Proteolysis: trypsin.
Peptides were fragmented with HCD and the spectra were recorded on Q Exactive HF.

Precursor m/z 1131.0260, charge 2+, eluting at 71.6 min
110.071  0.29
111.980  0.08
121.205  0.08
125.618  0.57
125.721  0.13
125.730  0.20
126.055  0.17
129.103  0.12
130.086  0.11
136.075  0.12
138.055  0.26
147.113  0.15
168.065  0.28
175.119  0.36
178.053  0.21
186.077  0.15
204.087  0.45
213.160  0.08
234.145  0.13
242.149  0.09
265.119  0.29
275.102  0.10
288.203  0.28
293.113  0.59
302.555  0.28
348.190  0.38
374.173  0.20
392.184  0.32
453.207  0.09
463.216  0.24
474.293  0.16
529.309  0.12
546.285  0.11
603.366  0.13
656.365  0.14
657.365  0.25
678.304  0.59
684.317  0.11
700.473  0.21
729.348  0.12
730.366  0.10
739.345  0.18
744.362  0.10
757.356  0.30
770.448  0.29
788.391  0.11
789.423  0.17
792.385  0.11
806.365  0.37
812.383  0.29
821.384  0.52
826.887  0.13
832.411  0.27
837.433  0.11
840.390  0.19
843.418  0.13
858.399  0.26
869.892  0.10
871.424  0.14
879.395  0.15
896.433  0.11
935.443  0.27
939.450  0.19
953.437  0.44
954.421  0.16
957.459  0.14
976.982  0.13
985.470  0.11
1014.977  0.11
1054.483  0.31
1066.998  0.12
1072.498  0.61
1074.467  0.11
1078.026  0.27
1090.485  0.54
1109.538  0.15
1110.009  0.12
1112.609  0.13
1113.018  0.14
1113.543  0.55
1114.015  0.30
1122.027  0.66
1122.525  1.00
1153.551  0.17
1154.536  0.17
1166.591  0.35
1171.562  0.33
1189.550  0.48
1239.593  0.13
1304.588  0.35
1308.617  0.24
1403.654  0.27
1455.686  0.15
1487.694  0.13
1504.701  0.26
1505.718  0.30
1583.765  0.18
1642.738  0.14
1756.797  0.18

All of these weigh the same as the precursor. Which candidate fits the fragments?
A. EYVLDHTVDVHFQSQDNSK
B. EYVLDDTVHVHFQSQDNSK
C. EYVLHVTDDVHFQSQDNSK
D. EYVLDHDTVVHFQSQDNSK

A.

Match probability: 0.99
Peak assignments: 147.113 is y1 | 234.145 is y2 | 348.190 is y3 | 463.216 is y4 | 678.304 is y6 | 806.365 is y7 | 953.437 is y8 | 1090.485 is y9 | 1189.550 is y10 | 1304.588 is y11 | 1403.654 is y12 | 1504.701 is y13 | 821.384 is y14^2 | 1756.797 is y15 | 935.443 is y16^2 | 293.113 is b2 | 392.184 is b3 | 757.356 is b6 | 858.399 is b7 | 957.459 is b8 | 1072.498 is b9 | 1171.562 is b10 | 1308.617 is b11 | 1455.686 is b12 | 1583.765 is b13 | 792.385 is b13^2 | 129.103 is y1-H2O | 130.086 is y1-NH3 | 1487.694 is y13-NH3 | 812.383 is y14-H2O^2 | 869.892 is y15-H2O^2 | 275.102 is b2-H2O | 374.173 is b3-H2O | 739.345 is b6-H2O | 840.390 is b7-H2O | 939.450 is b8-H2O | 1054.483 is b9-H2O | 1153.551 is b10-H2O | 826.887 is b14-H2O^2 | 265.119 is a2 | 1122.027 is p-H2O^2 | 1122.525 is p-NH3^2 | 213.160 is int. VL | 453.207 is int. DHTV | 110.071 is H immonium | 136.075 is Y immonium